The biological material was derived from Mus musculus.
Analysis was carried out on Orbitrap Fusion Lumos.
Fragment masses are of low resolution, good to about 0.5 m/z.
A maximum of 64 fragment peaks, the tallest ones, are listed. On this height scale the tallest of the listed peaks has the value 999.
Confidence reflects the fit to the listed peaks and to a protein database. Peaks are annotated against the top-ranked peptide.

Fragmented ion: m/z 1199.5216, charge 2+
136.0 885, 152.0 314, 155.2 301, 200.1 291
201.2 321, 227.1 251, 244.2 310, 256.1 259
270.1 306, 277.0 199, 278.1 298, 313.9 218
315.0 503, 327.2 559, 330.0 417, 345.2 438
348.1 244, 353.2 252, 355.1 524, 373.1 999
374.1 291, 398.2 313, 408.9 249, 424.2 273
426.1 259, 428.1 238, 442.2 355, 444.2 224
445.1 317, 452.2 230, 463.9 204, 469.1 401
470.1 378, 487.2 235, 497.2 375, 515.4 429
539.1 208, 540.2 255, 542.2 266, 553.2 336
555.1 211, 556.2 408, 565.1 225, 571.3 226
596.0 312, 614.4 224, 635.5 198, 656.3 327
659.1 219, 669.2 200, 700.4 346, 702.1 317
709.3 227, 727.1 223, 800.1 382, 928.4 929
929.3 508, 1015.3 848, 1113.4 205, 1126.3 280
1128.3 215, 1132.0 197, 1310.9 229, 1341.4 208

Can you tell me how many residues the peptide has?
Residue count: 22.

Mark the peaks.
y3 +PEK: 373.1
y4 +S(+79.97): 540.2
y5 +E: 669.2
y6 +M: 800.1
y7 +E: 929.3
y9 +SP: 1113.4
y11 +DI: 1341.4
b3 +AAG: 200.1
b4 +D: 315.0
b7 +TVV: 614.4
y4-H3PO4: 442.2
y5-H3PO4: 571.3
y8-H3PO4: 928.4
y9-H3PO4: 1015.3
b5-H2O: 398.2
b6-H2O: 497.2
b8-H2O: 709.3
a6: 487.2
y10-H3PO4 or y20++: 1128.3
y3 13C: 374.1

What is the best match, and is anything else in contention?
AAGDTVVIENSDISPEMES(+79.97)PEK, 0.99

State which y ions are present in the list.
y3, y4, y5, y6, y7, y9 and y11.

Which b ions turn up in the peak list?
b3, b4 and b7.